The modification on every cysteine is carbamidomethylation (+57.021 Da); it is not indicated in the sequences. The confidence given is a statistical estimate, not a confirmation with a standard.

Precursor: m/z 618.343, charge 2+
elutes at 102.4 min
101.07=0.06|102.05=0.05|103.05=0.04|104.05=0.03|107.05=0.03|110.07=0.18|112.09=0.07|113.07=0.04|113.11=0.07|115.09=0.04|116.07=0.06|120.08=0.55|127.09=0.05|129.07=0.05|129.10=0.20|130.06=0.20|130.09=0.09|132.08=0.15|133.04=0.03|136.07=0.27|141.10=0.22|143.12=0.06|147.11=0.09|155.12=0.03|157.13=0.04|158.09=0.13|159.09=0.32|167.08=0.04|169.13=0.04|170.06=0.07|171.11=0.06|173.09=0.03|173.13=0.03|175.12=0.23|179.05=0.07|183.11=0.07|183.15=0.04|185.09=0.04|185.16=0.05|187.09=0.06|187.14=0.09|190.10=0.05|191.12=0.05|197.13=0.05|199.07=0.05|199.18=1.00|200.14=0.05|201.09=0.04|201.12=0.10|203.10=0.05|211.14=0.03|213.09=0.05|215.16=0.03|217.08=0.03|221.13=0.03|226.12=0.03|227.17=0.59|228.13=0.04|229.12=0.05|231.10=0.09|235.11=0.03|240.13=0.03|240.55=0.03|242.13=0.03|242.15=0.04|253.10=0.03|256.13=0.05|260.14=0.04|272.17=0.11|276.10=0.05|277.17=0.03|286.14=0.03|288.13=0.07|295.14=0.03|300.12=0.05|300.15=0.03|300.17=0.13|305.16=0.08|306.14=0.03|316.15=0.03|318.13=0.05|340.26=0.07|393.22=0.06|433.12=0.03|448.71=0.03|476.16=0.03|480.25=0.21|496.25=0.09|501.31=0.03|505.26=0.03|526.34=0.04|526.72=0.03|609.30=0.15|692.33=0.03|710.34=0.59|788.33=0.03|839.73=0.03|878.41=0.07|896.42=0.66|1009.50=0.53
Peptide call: LIIWTESAFR, very high
PTMs: none
Chemical formula: C59H90N14O15
Theoretical neutral mass: 1234.6710 Da
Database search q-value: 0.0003
Organism: Brugia malayi
Measured neutral mass: 1234.671 Da
Assigned peaks: [(102.05, "imm. E"), (112.09, "imm. R-NH3"), (120.08, "imm. F"), (158.09, "y1-NH3"), (159.09, "imm. W"), (175.12, "y1"), (199.07, "internal-ES-H2O"), (199.18, "a2"), (203.10, "internal-TE-CO"), (213.09, "internal-TE-H2O"), (217.08, "internal-ES"), (227.17, "b2"), (231.10, "internal-TE"), (260.14, "internal-WT-CO"), (272.17, "internal-IW-CO"), (288.13, "internal-WT"), (300.12, "internal-TES-H2O"), (300.17, "internal-IW"), (305.16, "y2-NH3"), (306.14, "internal-SAF"), (318.13, "internal-TES"), (340.26, "b3"), (393.22, "y3"), (448.71, "y7 2+"), (480.25, "y4"), (496.25, "y8-H2O 2+"), (505.26, "y8 2+"), (526.34, "b4"), (609.30, "y5"), (692.33, "y6-H2O"), (710.34, "y6"), (878.41, "y7-H2O"), (896.42, "y7"), (1009.50, "y8")]

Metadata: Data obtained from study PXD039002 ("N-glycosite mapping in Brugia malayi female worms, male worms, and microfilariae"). Origin (species): Brugia malayi. Sample details: material: microfilariae; time: microfilariae; treatment: PNGase F deglycosylation in 18O water; extract: total tryptic peptides (no enrichment). The sample was digested using trypsin. Spectra were recorded on Q Exactive using HCD fragmentation.